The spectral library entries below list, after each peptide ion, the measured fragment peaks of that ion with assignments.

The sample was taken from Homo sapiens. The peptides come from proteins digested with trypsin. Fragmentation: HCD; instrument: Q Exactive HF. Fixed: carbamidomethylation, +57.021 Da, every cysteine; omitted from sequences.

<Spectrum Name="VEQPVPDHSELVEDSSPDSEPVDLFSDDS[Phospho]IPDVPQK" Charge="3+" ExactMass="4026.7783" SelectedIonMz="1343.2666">
<mass>121.03 126.06 129.10 138.06 144.07 147.11 167.03 168.07 169.13 186.08 197.04 197.13 198.12 201.12 204.09 213.09 226.12 227.10 229.12 258.15 274.09 275.17 292.10 300.12 302.86 312.16 325.19 337.19 354.21 357.18 366.14 372.22 397.25 411.15 425.24 429.16 454.23 471.29 516.19 537.27 547.18 553.30 657.23 665.36 683.37 718.25 740.31 796.46 869.47 877.44 877.94 889.39 926.43 958.42 963.46 980.50 1071.51 1079.49 1080.48 1088.98 1092.01 1118.51 1140.50 1182.56 1194.51 1231.60 1245.06 1280.54 1295.07 1329.63 1330.67 1375.14 1382.65 1383.65 1427.61 1428.61 1459.71 1460.71 1500.66 1540.69 1568.18 1574.73 1575.74 1616.22 1625.23 1655.72 1661.76 1662.77 1690.27 1730.79 1739.27 1748.80 1749.81 1753.86 1754.87 1820.79 1851.84 1961.88 2176.96 2177.96</mass>
<abundance>3 7 3 22 3 4 5 19 3 10 3 4 2 4 38 3 17 3 7 3 28 3 10 4 8 8 3 4 4 10 21 100 3 5 5 7 3 19 3 2 3 6 3 3 72 2 3 4 3 4 6 2 7 4 4 3 8 2 4 3 4 3 6 6 2 6 3 12 3 4 10 3 3 3 4 7 4 7 3 4 3 5 6 5 5 6 3 5 2 7 5 10 13 3 5 2 7 3 7 11</abundance>
<ion>"" "" "y1-H2O" "" "" "y1" "" "" "int. PV-CO" "" "" "int. PV" "int. QP-CO" "a2" "" "int. PD" "int. QP" "int. EP" "b2" "y2-NH3" "" "y2" "" "int. SPD" "" "int. VPD" "int. QPV" "" "y3-H2O" "b3" "" "y3" "" "" "int. PVDL" "int. PDSE" "b4" "y4" "" "int. PDVPQ" "" "b5" "" "y6-H2O" "y6" "" "" "y7" "" "y16-H3PO4^2" "y16-H3PO4^2 iso1" "" "y16^2" "" "y8" "y9-H3PO4" "" "" "b20-NH3^2" "b20^2" "" "b10" "y20^2" "y11-H3PO4" "" "b11" "" "y11" "" "y12-H3PO4" "b12" "" "" "" "y12" "y12 iso1" "b13" "b13 iso1" "" "y13" "" "b14" "b14 iso1" "" "" "y14" "b15" "b15 iso1" "" "b16-H2O" "" "b16" "b16 iso1" "y16-H3PO4" "y16-H3PO4 iso1" "" "y16" "" "b20" "b20 iso1"</ion>
</Spectrum>
Conf.: 95%

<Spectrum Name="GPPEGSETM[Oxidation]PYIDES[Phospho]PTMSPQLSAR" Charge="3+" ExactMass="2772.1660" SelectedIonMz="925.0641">
<mass>112.05 120.08 127.09 129.10 136.06 136.08 138.06 147.11 152.06 155.08 175.12 199.18 204.09 227.18 233.13 244.17 246.16 261.12 283.14 302.86 302.87 311.14 330.06 333.19 336.20 348.07 356.18 381.18 390.24 411.16 428.04 544.28 552.28 567.74 576.31 578.79 586.79 631.25 642.32 654.33 671.38 710.85 711.35 712.41 758.42 783.71 798.37 809.38 810.38 811.85 821.73 826.38 827.37 837.32 844.43 848.96 875.93 876.42 884.35 886.36 886.40 887.43 889.46 892.40 895.43 900.43 900.69 902.36 915.92 921.42 936.42 944.41 954.44 956.43 962.97 990.50 1012.98 1067.49 1087.56 1098.03 1175.07 1182.51 1213.58 1230.64 1230.74 1250.60 1261.07 1275.56 1312.55 1390.59 1400.65 1421.70 1458.62 1459.62 1498.63 1501.67 1622.69 2081.74 2363.75 2372.31</mass>
<abundance>19 12 19 15 35 20 7 15 17 26 10 30 6 34 12 12 9 8 14 15 9 13 8 21 10 30 12 9 19 9 20 10 6 7 6 21 6 7 8 9 38 13 100 12 37 11 9 20 26 7 7 12 12 6 7 6 9 7 10 7 6 19 10 13 8 8 17 33 23 9 6 7 12 12 7 7 10 7 9 7 9 14 8 7 12 8 14 10 11 6 13 12 9 18 6 11 17 10 7 11</abundance>
<ion>"" "" "a2" "" "" "immonium Y" "" "" "" "b2" "y1" "" "" "" "" "" "y2" "" "" "" "" "" "" "y3" "y6^2" "" "" "b4" "" "" "" "y10^2" "" "" "" "y11-H3PO4^2" "" "" "" "" "y6" "" "" "" "y7" "" "" "" "" "" "" "" "" "" "" "" "" "" "b9-H2O" "" "" "y16-H3PO4^2" "y8" "p-H3PO4^3" "" "" "" "b9" "" "" "y16^2" "" "" "" "" "y9" "" "" "y10" "" "" "" "" "" "" "" "y23-H3PO4^2" "b12" "" "b13" "y13-H3PO4" "" "" "" "y13" "" "" "" "" ""</ion>
</Spectrum>
Conf.: 99%

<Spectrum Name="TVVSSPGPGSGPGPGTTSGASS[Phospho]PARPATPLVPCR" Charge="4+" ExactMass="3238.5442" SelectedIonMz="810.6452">
<mass>110.07 112.05 129.10 136.06 147.11 152.06 155.08 173.13 187.11 189.09 201.12 235.12 256.13 272.17 300.19 302.87 339.17 342.20 357.18 369.21 371.21 378.18 387.22 396.19 429.23 432.20 435.20 438.24 453.21 456.25 474.26 594.25 607.28 653.78 662.78 667.87 673.34 682.35 687.36 687.86 706.00 710.32 715.01 719.33 720.68 739.36 741.41 745.37 745.90 751.37 765.67 772.04 772.38 778.02 786.88 791.05 794.89 805.35 830.41 853.44 853.95 858.92 862.40 865.41 866.08 871.42 878.11 884.11 890.11 897.45 902.43 903.97 908.45 910.77 916.77 919.12 922.77 926.46 933.48 945.44 951.78 952.96 963.12 968.78 974.79 995.42 1003.48 1008.15 1010.55 1031.96 1032.49 1050.49 1080.52 1099.48 1109.53 1149.05 1157.55 1187.50 1231.87 2371.98</mass>
<abundance>9 11 5 13 7 14 4 45 5 5 55 10 8 12 22 5 5 4 11 4 4 3 8 5 4 8 4 9 4 19 4 4 4 9 20 33 13 5 6 14 9 8 6 17 14 11 8 35 9 6 8 10 18 100 7 7 5 21 8 7 13 22 4 5 4 6 4 7 16 10 30 7 6 7 28 4 50 5 4 4 7 19 4 4 3 19 6 5 13 5 5 4 11 4 4 4 5 6 4 3</abundance>
<ion>"" "" "" "" "" "" "int. PG" "a2" "int. VS" "int. TS" "b2" "" "int. PGT" "" "b3" "" "int. SPGP" "" "int. PGTT" "b4-H2O" "y6^2" "" "b4" "int. PGPGS" "" "y3" "" "" "int. PGPGSG" "b5-H2O" "b5" "" "" "" "" "y12^2" "" "" "" "" "" "" "" "" "y21^3" "" "y6" "" "y14-H3PO4^2" "y13^2" "" "y23^3" "y23^3 iso1" "" "" "y24^3" "y14^2" "" "y15^2" "y17-H3PO4^2" "y17-H3PO4^2 iso1" "y16^2" "" "" "" "y27^3" "" "" "" "" "y17^2" "y18-H3PO4^2" "b11-H2O" "" "" "" "y29^3" "b11" "" "" "y30^3" "y18^2" "" "" "" "" "y19^2" "" "y9" "" "" "" "b13" "" "" "y23-NH3^2" "y23^2" "" "" ""</ion>
</Spectrum>
Conf.: 95%

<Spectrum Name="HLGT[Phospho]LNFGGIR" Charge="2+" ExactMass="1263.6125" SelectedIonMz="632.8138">
<mass>110.07 112.05 114.99 120.08 123.48 129.10 136.06 136.08 138.79 148.02 152.06 173.06 175.12 176.68 223.16 244.09 251.15 261.76 272.10 290.16 302.87 310.81 330.06 418.27 423.30 423.56 459.61 459.85 549.32 574.82 575.29 583.77 583.80 583.83 626.76 663.36 674.32 754.29 776.44 859.48 916.50 934.51 1014.48 1029.58 1096.50 1231.67 1231.75 1231.97 1232.05 1238.82</mass>
<abundance>57 80 10 13 9 20 64 14 9 10 50 17 30 10 44 10 41 10 9 14 34 11 10 11 10 11 9 10 14 30 9 42 13 100 9 10 10 9 9 11 48 11 13 22 10 12 14 11 11 10</abundance>
<ion>"immonium H" "" "" "immonium F" "" "" "" "" "" "" "" "" "y1" "" "a2" "" "b2" "" "" "b3-H2O" "" "" "" "" "" "" "" "" "y5" "" "" "" "" "p-H3PO4^2" "" "y6" "" "" "y7" "y8-H3PO4" "y9-H3PO4" "" "y9" "y10-H3PO4" "" "" "" "" "" ""</ion>
</Spectrum>
Conf.: 99%

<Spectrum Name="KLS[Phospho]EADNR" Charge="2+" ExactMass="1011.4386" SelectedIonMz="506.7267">
<mass>110.07 112.09 114.43 114.43 129.10 136.08 140.01 147.11 153.10 175.12 197.17 213.61 223.11 224.18 225.16 238.12 242.19 251.10 255.11 272.14 281.20 289.16 293.20 296.65 297.66 298.16 302.86 302.87 311.21 320.12 323.66 324.16 332.17 332.67 347.17 381.66 393.69 396.24 404.19 414.20 418.10 423.22 426.22 428.20 430.72 435.23 440.22 440.25 448.72 448.74 449.21 449.23 457.72 457.74 458.27 466.73 466.74 475.23 497.26 497.72 498.21 568.28 586.26 594.31 595.31 604.27 608.30 609.29 626.32 663.33 664.34 666.26 673.29 691.30 701.29 724.29 740.33 758.34 762.31 768.36 771.27 786.38 796.36 814.37 855.40 884.35</mass>
<abundance>2 2 1 3 35 1 1 2 2 12 5 2 9 3 4 9 20 3 1 4 3 62 3 2 3 4 1 1 5 7 1 2 14 30 8 1 3 2 2 4 2 1 8 1 1 1 1 2 4 6 2 15 72 100 1 7 5 8 2 1 7 5 1 8 13 14 1 2 20 2 4 1 41 2 3 8 3 2 1 1 6 26 3 2 1 1</abundance>
<ion>"" "immonium R-NH3" "" "" "" "" "" "" "" "y1" "" "" "" "b2-H2O" "b2-NH3" "y4^2" "b2" "" "" "y2-NH3" "" "y2" "" "" "" "" "" "" "b3-H3PO4" "" "" "" "" "" "" "" "y7-H3PO4^2" "" "y3" "" "" "" "" "" "" "" "" "b4-H3PO4" "" "" "" "" "" "p-H3PO4^2" "" "" "" "y4" "" "p-H2O^2" "p-NH3^2" "" "y5-H2O" "" "" "y5" "" "" "b6-H3PO4" "" "" "" "y6-H3PO4" "" "" "b6" "" "" "" "" "y6" "y7-H3PO4" "" "" "" "y7"</ion>
</Spectrum>
Conf.: 99%